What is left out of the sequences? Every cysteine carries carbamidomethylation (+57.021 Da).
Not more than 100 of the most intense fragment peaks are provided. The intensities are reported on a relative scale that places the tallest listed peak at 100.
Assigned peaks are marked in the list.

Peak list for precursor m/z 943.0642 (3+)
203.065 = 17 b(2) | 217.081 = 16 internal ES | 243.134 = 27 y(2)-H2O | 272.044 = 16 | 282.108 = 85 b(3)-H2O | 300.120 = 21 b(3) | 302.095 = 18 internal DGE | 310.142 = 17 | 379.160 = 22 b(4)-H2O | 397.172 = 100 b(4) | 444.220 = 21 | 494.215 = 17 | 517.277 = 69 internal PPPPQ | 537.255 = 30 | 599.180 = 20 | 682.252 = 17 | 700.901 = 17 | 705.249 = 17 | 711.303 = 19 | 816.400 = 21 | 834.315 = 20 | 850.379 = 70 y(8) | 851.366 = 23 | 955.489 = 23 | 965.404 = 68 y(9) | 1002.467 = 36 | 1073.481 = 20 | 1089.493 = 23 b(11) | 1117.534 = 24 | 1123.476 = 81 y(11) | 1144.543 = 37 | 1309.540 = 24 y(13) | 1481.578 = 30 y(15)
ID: DSPPPPQGQNADAAGDGESADGSSDKDEL [90%]
Modifications: none
Explained intensity: 63%
Cleavages seen: 9 of 28
Source protein: Endoplasmic reticulum chaperone BIP (TRIADDRAFT_63625, B3RNC0)
Residues: 638-666
Precursor neutral mass: 2826.171 Da
Order not shown by the fragments: D1-S2, P5-A11, D12-A14, G15-D16, G17-E18, S19-A20, G22-L29

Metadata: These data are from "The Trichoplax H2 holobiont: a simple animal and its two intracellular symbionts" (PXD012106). Sample source (organism): Trichoplax sp. H2. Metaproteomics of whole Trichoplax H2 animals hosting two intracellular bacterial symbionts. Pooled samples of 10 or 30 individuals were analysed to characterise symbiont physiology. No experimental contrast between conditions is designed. Sample details: material: whole animals. The sample was digested using trypsin. Mass spectrometer: Q Exactive. Fragmentation method: HCD.